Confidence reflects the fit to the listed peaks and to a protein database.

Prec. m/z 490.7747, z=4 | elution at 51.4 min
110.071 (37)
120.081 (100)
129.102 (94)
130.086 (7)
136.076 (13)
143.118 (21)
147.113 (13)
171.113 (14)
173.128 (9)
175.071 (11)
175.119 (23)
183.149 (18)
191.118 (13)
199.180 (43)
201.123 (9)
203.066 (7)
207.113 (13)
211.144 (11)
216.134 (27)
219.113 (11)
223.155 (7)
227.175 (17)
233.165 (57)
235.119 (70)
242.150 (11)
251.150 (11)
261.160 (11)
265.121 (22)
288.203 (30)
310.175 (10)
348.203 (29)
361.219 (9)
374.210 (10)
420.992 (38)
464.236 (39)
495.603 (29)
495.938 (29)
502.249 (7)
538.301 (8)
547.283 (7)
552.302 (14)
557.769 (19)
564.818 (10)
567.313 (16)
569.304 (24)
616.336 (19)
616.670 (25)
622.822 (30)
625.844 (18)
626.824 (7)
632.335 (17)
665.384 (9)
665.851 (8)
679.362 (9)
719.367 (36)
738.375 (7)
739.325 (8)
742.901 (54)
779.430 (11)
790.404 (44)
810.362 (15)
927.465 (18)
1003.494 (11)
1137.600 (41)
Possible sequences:
- LFSKPHLPIHASSQEIR - 0.99
Modifications: none | Formula: C89H142N26O24 | Calculated mass: 1959.0690 Da | Mass error: +0.3 ppm | Share of listed intensity explained: 61% | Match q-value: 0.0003 | Source protein: Ribosomal protein S8 (A0A0F7SVX9) | Taxon: Phaffia rhodozyma | Precursor neutral mass: 1959.070 Da
Assignments:
110.071 (37) "immonium H"
120.081 (100) "immonium F"
129.102 (94) "?"
130.086 (7) "?"
136.076 (13) "?"
143.118 (21) "?"
147.113 (13) "?"
171.113 (14) "?"
173.128 (9) "?"
175.071 (11) "SS internal"
175.119 (23) "y1"
183.149 (18) "LP-CO internal"
191.118 (13) "?"
199.180 (43) "?"
201.123 (9) "?"
203.066 (7) "?"
207.113 (13) "?"
211.144 (11) "LP internal"
216.134 (27) "SK internal"
219.113 (11) "?"
223.155 (7) "HL-CO internal"
227.175 (17) "?"
233.165 (57) "a2"
235.119 (70) "PH internal"
242.150 (11) "?"
251.150 (11) "HL internal"
261.160 (11) "b2"
265.121 (22) "?"
288.203 (30) "y2"
310.175 (10) "?"
348.203 (29) "PHL internal"
361.219 (9) "?"
374.210 (10) "?"
420.992 (38) "?"
464.236 (39) "y8^2"
495.603 (29) "y13^3"
495.938 (29) "y13^3 M+1"
502.249 (7) "?"
538.301 (8) "y14^3"
547.283 (7) "?"
552.302 (14) "?"
557.769 (19) "?"
564.818 (10) "?"
567.313 (16) "y15^3"
569.304 (24) "y10^2"
616.336 (19) "y16^3"
616.670 (25) "y16^3 M+1"
622.822 (30) "?"
625.844 (18) "y11^2"
626.824 (7) "?"
632.335 (17) "y5"
665.384 (9) "?"
665.851 (8) "?"
679.362 (9) "?"
719.367 (36) "y6"
738.375 (7) "?"
739.325 (8) "?"
742.901 (54) "y13^2"
779.430 (11) "?"
790.404 (44) "y7"
810.362 (15) "?"
927.465 (18) "y8"
1003.494 (11) "?"
1137.600 (41) "y10"

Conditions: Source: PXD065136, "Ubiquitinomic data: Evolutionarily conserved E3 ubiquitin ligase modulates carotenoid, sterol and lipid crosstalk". This sample is of Phaffia rhodozyma origin. Recorded for this sample: strain: CBS 6938; material: cells; time: 12 h culture; extract: K-ε-GG ubiquitin remnant peptide enrichment. The protease used was trypsin. Instrument: Q Exactive HF-X, HCD.